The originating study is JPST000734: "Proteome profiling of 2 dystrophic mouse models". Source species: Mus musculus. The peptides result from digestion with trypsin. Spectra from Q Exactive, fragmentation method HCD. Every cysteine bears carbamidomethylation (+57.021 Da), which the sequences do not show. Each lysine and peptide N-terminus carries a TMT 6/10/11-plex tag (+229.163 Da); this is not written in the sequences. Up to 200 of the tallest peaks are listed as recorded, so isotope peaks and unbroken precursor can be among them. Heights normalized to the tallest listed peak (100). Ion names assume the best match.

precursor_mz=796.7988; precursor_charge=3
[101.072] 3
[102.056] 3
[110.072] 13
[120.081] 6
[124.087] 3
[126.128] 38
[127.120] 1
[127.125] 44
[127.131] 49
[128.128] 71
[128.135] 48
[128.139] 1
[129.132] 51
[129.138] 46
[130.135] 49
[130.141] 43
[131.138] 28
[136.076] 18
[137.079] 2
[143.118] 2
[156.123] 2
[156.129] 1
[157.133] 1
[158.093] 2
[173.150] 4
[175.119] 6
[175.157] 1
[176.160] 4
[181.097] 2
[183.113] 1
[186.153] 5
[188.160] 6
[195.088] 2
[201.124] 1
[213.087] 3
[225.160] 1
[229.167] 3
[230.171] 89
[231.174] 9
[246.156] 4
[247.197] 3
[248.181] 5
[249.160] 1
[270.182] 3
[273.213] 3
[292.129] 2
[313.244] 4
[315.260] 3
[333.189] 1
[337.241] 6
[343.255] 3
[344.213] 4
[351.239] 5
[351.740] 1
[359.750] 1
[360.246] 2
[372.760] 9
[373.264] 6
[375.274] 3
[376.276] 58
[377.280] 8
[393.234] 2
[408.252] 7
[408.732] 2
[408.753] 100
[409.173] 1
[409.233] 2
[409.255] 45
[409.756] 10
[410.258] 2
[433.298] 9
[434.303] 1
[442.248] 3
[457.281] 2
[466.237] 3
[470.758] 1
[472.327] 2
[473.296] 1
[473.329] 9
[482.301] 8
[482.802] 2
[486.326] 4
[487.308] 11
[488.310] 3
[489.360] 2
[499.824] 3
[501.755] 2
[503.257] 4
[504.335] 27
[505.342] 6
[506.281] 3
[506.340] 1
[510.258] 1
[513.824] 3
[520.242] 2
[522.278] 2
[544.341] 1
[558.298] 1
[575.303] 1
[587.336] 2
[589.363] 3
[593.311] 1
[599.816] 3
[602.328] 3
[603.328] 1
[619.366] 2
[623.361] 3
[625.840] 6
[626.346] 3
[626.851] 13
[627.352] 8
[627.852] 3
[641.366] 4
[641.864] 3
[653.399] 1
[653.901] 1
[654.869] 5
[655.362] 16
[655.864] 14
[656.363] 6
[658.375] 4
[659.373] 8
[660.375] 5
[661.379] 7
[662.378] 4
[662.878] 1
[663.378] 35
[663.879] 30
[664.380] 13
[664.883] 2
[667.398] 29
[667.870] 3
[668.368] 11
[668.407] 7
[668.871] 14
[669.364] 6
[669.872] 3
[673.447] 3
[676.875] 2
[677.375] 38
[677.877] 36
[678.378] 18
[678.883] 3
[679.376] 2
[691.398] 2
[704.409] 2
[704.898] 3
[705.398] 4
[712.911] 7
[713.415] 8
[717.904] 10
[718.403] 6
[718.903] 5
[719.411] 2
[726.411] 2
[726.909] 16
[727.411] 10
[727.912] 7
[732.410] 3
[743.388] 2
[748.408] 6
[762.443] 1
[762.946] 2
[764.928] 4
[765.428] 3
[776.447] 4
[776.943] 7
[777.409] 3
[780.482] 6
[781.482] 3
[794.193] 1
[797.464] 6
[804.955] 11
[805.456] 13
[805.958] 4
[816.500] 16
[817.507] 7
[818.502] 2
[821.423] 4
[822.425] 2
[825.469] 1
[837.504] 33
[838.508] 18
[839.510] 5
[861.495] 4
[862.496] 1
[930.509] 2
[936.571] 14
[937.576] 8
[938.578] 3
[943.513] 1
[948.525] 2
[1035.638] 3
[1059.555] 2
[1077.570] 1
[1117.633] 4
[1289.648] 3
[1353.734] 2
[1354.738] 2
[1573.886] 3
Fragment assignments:
376.276  y1
504.335  y2
667.398  y3
780.482  y4
837.504  y5
936.571  y6
1035.638  y7
344.213  b1
351.239  b2²⁺
816.500  b3
408.753  b3²⁺
457.281  b4²⁺
513.824  b5²⁺
626.851  b7²⁺
1353.734  b8
677.375  b8²⁺
726.909  b9²⁺
776.447  b10²⁺
804.955  b11²⁺
861.495  b12²⁺
486.326  y2-H2O
487.308  y2-NH3
668.368  b8-H2O²⁺
717.904  b9-H2O²⁺
183.113  TV-H2O internal
201.124  TV internal
213.087  DP internal
270.182  VGL internal
292.129  YQ internal
473.296  KD internal
101.072  immonium Q
102.056  immonium E
136.076  immonium Y
230.171  cleaved tag
126.128  reporter ion
127.120  reporter ion
127.125  reporter ion
127.131  reporter ion
128.128  reporter ion
128.135  reporter ion
128.139  reporter ion
129.132  reporter ion
129.138  reporter ion
130.135  reporter ion
130.141  reporter ion
131.138  reporter ion
137.079  immonium Y isotope
231.174  cleaved tag isotope
351.740  b2²⁺ isotope
377.280  y1 isotope
409.255  b3²⁺ isotope
409.756  b3²⁺ 2nd isotope
410.258  b3²⁺ 3rd isotope
488.310  y2-NH3 isotope
505.342  y2 isotope
627.352  b7²⁺ isotope
627.852  b7²⁺ 2nd isotope
668.407  y3 isotope
668.871  b8-H2O²⁺ isotope
677.877  b8²⁺ isotope
678.378  b8²⁺ 2nd isotope
678.883  b8²⁺ 3rd isotope
718.403  b9-H2O²⁺ isotope
718.903  b9-H2O²⁺ 2nd isotope
719.411  b9-H2O²⁺ 3rd isotope
727.411  b9²⁺ isotope
727.912  b9²⁺ 2nd isotope
776.943  b10²⁺ isotope
781.482  y4 isotope
805.456  b11²⁺ isotope
805.958  b11²⁺ 2nd isotope
817.507  b3 isotope
838.508  y5 isotope
839.510  y5 2nd isotope
937.576  y6 isotope
938.578  y6 2nd isotope
1354.738  b8 isotope
Leading candidate: NKDPLN(-nh3)ETVVGLYQK [75%]; alternatively something unlisted [25%]